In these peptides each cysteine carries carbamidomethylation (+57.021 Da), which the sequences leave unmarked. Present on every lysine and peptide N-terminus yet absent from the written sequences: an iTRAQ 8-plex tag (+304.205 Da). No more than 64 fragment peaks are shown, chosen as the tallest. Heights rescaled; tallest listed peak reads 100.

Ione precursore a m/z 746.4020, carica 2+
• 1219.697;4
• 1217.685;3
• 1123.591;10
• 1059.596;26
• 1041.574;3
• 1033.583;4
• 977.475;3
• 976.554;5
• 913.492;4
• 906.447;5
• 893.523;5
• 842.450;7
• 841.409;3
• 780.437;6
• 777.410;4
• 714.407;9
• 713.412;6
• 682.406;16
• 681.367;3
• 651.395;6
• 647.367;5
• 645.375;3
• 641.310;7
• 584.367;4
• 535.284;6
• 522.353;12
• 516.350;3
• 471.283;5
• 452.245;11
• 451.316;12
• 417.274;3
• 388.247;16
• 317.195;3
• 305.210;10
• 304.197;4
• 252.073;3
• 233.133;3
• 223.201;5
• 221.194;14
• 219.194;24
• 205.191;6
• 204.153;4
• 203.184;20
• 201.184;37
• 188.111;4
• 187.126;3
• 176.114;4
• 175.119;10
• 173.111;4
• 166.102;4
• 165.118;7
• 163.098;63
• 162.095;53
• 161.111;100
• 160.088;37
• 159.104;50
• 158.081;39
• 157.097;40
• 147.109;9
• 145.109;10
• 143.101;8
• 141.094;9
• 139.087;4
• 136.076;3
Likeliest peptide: M[Oxidation]M[Oxidation]LEEAK
Probability: 90%
Lower-ranked matches: none found
Modified residues: oxidation on M1 and oxidation on M2; Formula: C49[13C]14H110N14[15N]2O20S2; Error: -2.7 ppm; Bond coverage: 6 of 6; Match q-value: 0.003; Species: Phaeodactylum tricornutum
Peak identities: 451.316 y1+ | 522.353 y2+ | 651.395 y3+ | 780.437 y4+ | 893.523 y5+ | 452.245 b1+ | 841.409 b4+ | 976.554 y6-CH4SO+ | 535.284 b2-CH4SO+ | 777.410 b4-CH4SO+ | 906.447 b5-CH4SO+ | 714.407 parent-CH4SO++ | 305.210 tag ion

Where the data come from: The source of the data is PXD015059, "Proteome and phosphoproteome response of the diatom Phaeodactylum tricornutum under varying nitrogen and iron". The origin of the sample is Phaeodactylum tricornutum. Sample details: material: cells. Protein cleavage by trypsin. Spectrometer: LTQ Orbitrap Velos.